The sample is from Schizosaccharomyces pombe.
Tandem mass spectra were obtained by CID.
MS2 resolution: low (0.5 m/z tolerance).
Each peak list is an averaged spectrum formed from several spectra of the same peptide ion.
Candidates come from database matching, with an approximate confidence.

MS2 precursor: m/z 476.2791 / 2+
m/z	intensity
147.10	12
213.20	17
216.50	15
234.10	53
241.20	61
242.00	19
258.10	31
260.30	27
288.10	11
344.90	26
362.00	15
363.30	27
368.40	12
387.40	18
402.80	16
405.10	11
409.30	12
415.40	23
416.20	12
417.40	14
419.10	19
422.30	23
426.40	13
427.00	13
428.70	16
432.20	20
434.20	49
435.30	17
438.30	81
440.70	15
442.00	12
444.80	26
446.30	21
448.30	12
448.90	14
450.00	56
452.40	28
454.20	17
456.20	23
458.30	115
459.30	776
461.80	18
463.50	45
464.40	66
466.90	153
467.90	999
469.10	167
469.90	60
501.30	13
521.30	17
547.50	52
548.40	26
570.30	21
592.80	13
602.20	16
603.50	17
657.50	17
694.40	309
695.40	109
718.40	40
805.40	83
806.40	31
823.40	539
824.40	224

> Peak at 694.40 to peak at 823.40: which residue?
Taking the difference yields 129.00, in agreement with glutamate (E), residue mass 129.04.

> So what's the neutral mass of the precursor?
Computed: 950.544 Da. Method: (m/z − 1.00728) × 2.

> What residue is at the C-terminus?
Lysine, written K.

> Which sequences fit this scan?
KEFLSISK (very strong)

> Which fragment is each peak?
- y7, 823.40
- y6, 694.40
- y7 13C, 824.40
- precursor-H2O^2, 466.90
- y6 13C, 695.40
- b7, 805.40
- b2-NH3, 241.20
- y2, 234.10
- y4, 434.20
- b6, 718.40
- b2, 258.10
- y4 13C, 435.30

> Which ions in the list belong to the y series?
y2, y4, y6 and y7.

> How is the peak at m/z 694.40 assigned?
m/z 694.40 is labelled y6, which refers to the last 6 residues (FLSISK), charge 1+.

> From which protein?
Probable protein transport protein Sec61 subunit gamma (sss1, Q09827), residues 32 to 39.